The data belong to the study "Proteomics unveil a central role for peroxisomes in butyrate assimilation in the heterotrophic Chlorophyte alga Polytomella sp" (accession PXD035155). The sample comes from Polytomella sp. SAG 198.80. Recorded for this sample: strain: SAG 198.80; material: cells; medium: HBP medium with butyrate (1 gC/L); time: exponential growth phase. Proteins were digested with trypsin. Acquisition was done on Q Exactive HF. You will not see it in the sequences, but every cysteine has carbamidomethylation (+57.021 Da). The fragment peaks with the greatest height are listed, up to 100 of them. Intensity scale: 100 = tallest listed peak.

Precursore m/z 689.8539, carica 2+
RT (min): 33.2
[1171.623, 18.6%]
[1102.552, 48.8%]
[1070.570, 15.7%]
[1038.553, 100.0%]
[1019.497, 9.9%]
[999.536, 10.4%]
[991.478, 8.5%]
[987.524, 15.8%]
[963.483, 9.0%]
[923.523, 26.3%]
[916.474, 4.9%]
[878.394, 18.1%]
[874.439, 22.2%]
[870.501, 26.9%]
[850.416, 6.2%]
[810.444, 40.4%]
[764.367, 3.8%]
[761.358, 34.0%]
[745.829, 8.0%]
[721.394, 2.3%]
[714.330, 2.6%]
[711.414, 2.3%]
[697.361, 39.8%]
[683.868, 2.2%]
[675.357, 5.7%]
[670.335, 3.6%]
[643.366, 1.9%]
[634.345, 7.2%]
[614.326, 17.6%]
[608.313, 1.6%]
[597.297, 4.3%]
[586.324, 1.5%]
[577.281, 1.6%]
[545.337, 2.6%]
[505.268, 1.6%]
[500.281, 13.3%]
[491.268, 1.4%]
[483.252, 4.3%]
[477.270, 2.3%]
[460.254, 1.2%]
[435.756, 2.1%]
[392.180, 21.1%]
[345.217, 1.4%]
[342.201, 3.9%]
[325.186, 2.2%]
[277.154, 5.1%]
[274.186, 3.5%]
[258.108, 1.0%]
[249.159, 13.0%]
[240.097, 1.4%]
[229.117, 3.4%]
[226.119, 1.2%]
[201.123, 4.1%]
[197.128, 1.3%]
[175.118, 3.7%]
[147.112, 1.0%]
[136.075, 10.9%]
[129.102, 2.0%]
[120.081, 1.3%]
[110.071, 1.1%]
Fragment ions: imm Y = 136.075 | y_1 = 175.118 | a_2 = 249.159 | y_2 = 274.186 | b_2 = 277.154 | internal-LDL = 342.201 | b_3 = 392.180 | a_4 = 477.270 | y_4-NH3 = 483.252 | y_4 = 500.281 | b_4 = 505.268 | y_5-NH3 = 597.297 | y_5 = 614.326 | y_6-CH4SO = 697.361 | y_6 = 761.358 | y_7-CH4SO = 810.444 | y_7 = 874.439 | y_8-CH4SO = 923.523 | y_8 = 987.524 | y_9-CH4SO = 1038.553 | y_9 = 1102.552
Rank 1: YLDLIM(+15.99)NPEVR
Estimated probability: 0.99
Close rivals: n/a
Molecular formula: C61H99N15O19S | Calculated mass: 1377.6962 Da | Precursor mass error: -2.2 ppm | Explained intensity: 68% | Cleavages seen: 8 of 10 | Order not fixed by the main ion series: Y1-L2, P8-E9